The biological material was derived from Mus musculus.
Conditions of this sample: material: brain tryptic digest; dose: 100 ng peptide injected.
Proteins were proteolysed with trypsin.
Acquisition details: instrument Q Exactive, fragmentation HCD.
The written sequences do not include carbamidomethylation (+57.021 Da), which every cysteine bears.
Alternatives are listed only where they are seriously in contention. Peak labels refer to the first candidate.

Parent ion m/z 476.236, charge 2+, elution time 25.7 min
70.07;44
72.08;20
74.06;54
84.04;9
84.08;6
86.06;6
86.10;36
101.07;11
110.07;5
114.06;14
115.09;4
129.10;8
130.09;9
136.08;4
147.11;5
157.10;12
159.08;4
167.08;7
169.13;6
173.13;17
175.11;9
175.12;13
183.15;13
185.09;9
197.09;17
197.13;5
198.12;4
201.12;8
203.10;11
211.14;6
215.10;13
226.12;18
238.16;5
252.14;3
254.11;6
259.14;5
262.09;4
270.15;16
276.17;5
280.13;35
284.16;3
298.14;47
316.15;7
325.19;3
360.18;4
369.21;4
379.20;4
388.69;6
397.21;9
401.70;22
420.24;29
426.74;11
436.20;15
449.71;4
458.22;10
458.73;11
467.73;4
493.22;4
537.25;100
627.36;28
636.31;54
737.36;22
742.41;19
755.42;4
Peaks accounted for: V immonium at 72.08 | T immonium at 74.06 | a1 at 86.06 | b1 at 114.06 | y1 at 175.12 | b2-H2O at 197.09 | b2 at 215.10 | y2-NH3 at 259.14 | y2 at 276.17 | b3-H2O at 298.14 | b3 at 316.15 | y6-H2O(2+) at 360.18 | b4-H2O at 397.21 | y3 at 436.20 | y4 at 537.25 | y5 at 636.31 | y6 at 737.36
Rank 1: [Acetyl]-ATTVTCTR (0.99)
Elemental formula: C37H66N12O15S
Monoisotopic mass: 950.4491 Da
Matched intensity: 44%
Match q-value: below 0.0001
Organism: Mus musculus
Residues whose order the peaks leave open: none